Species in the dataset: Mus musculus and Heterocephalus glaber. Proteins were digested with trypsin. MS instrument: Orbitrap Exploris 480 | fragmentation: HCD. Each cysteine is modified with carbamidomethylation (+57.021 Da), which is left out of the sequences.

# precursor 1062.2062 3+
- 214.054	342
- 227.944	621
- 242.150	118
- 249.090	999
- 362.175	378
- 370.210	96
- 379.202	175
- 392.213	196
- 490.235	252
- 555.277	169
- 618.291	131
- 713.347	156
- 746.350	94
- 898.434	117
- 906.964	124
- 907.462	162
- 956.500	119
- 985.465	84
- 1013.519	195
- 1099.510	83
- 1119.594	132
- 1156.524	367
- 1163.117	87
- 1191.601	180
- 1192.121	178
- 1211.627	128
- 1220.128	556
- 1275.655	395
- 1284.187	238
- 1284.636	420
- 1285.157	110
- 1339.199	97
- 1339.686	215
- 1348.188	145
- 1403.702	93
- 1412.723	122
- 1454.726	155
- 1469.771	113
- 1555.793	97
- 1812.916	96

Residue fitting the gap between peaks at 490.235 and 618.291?
Observed difference: 128.056. Matching residue: glutamine (Q). Residue mass: 128.059.

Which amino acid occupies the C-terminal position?
Lysine, i.e. K.

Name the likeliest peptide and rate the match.
#1 TM(+15.99)IQQQGGSIVNVGSITGLKGNSGQSAYSASK, probability 99%

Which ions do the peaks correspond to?
392.21 y4 | 555.28 y5 | 713.35 y7 | 898.43 y9 | 985.47 y10 | 1099.51 y11 | 1156.52 y12 | 1284.64 y13 | 1454.73 y15 | 1555.79 y16 | 1812.92 y19 | 906.96 y19 2+ | 956.50 y20 2+ | 1013.52 y21 2+ | 1119.59 y23 2+ | 1163.12 y24 2+ | 1191.60 y25 2+ | 1220.13 y26 2+ | 1348.19 y28 2+ | 249.09 b2 | 362.18 b3 | 490.24 b4 | 618.29 b5 | 746.35 b6 | 1211.63 y26-NH3 2+ | 1275.66 y27-NH3 2+ | 1339.20 y28-H2O 2+ | 1339.69 y28-NH3 2+ | 1403.70 y29-NH3 2+ | 242.15 internal IQ | 370.21 internal IQQ | 907.46 y19 2+ isotope

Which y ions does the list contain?
y4, y5, y7, y9, y10, y11, y12, y13, y15, y16, y19, y20, y21, y23, y24, y25, y26 and y28.

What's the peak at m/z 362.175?
The peak at m/z 362.175 is the ion b3, which here means the first 3 residues (TMI), charge 1+.

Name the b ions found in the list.
b2, b3, b4, b5 and b6.

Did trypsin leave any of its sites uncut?
Uncut after K20; total 1.